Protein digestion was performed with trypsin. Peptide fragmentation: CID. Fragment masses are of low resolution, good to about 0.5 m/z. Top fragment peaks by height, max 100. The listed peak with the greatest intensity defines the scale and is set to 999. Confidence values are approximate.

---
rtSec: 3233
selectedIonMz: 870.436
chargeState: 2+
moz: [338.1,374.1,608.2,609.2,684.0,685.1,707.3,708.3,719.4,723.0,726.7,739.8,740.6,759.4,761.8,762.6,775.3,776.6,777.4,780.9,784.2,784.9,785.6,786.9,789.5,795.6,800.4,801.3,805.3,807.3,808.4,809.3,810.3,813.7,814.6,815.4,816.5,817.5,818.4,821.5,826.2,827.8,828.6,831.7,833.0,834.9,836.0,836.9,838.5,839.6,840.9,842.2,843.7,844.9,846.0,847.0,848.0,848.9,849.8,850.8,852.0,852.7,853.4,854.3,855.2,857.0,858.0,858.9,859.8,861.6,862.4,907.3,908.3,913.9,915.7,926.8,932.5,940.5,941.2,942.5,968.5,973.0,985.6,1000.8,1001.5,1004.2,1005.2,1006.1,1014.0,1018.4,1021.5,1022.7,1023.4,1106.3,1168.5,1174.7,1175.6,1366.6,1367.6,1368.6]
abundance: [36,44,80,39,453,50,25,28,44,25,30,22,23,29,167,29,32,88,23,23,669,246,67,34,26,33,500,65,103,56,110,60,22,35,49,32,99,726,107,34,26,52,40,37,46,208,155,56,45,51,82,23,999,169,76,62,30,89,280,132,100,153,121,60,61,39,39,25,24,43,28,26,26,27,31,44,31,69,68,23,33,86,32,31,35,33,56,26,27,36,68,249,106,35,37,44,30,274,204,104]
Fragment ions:
608.2: y5
707.3: y6
808.4: y7
1021.5: y9
1168.5: y10
1366.6: y12
684.0: y12++
776.6: y15++
374.1: b5
932.5: b10
805.3: a9
609.2: y5 isotope
809.3: y7 isotope
1367.6: y12 isotope
Best match: STGGAPTFNVTVTM(+57.02)TAK 0.70
Observed mass: 1738.857 Da